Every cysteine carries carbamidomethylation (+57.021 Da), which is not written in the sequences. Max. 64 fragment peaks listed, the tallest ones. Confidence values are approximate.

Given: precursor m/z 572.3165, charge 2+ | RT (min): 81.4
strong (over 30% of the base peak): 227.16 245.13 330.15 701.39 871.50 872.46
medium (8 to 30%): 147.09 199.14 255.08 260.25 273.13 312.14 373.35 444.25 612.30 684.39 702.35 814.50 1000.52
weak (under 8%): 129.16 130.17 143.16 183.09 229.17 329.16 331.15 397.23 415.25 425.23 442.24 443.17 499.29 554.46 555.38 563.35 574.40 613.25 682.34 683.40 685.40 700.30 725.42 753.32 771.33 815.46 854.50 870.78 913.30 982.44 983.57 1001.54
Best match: [Acetyl]-TEGIQEALLK, fair, 70%
Neutral mass: 1142.618 Da
Peak annotations: y1 at 147.09 | y2 at 260.25 | y3 at 373.35 | y4 at 444.25 | y6 at 701.39 | y7 at 814.50 | y8 at 871.50 | y9 at 1000.52 | b2 at 273.13 | b3 at 330.15 | b4 at 443.17 | b6 at 700.30 | b7 at 771.33 | y1-H2O at 129.16 | y5-H2O at 555.38 | y6-NH3 at 684.39 | y8-NH3 at 854.50 | b2-H2O at 255.08 | b3-H2O at 312.14 | b4-H2O at 425.23 | b6-H2O at 682.34 | b7-H2O at 753.32 | a2 at 245.13 | a4 at 415.25 | precursor-H2O++ at 563.35 | y6-NH3 13C at 685.40 | y6 13C at 702.35 | y7 13C at 815.46 | y8 13C at 872.46 | y9 13C at 1001.54

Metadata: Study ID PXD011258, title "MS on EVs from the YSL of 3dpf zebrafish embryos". Organism: Danio rerio. Sample conditions: material: extracellular vesicles. For digestion, trypsin was used. Precursors were fragmented using HCD; instrument: LTQ Orbitrap. Fragments were measured at unit resolution, so match them within 0.5 m/z.